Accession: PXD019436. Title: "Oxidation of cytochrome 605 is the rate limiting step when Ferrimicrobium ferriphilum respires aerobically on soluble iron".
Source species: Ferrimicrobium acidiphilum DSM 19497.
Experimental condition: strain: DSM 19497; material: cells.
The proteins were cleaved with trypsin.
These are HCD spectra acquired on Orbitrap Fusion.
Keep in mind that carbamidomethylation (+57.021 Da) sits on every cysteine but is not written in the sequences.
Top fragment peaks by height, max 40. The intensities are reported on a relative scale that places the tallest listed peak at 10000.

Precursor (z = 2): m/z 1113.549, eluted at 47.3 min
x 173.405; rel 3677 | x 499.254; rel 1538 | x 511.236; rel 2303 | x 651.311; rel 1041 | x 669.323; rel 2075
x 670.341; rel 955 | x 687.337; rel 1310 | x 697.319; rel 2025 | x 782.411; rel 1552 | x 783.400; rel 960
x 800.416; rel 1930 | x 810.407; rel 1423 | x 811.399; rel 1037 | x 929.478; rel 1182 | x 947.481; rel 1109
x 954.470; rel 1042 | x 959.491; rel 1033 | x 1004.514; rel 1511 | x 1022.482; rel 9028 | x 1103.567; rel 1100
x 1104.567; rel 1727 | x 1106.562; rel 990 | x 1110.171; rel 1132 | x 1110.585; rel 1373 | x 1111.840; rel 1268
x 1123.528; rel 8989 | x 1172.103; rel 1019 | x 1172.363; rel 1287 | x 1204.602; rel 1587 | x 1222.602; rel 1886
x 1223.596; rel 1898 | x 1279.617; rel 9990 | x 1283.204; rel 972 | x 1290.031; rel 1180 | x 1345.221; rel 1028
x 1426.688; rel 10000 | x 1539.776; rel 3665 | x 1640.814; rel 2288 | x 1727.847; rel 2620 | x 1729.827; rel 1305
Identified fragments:
511.236,y4
697.319,y5 +W
810.407,y6 +L
1022.482,y8 +PD
1123.528,y9 +T
1222.602,y10 +V
1279.617,y11 +G
1426.688,y12 +F
1539.776,y13 +L
1640.814,y14 +T
1727.847,y15 +S
499.254,b6
687.337,b8 +ST
800.416,b9 +L
947.481,b10 +F
1004.514,b11 +G
1103.567,b12 +V
1204.602,b13 +T
669.323,b8-H2O
782.411,b9-H2O
929.478,b10-H2O
1223.596,y10 isotope
Best hit: IAEGGASTLFGVTPDLWCFGK
Estimated probability: 99%
Modifications: only the fixed ones | Monoisotopic mass: 2225.0827 Da | Explained intensity: 76% | Bonds covered: 11 of 20 | From protein: Glutamate-1-semialdehyde 2,1-aminomutase (hemL, A0A0D8FXG7) | Protein's organism: Ferrimicrobium acidiphilum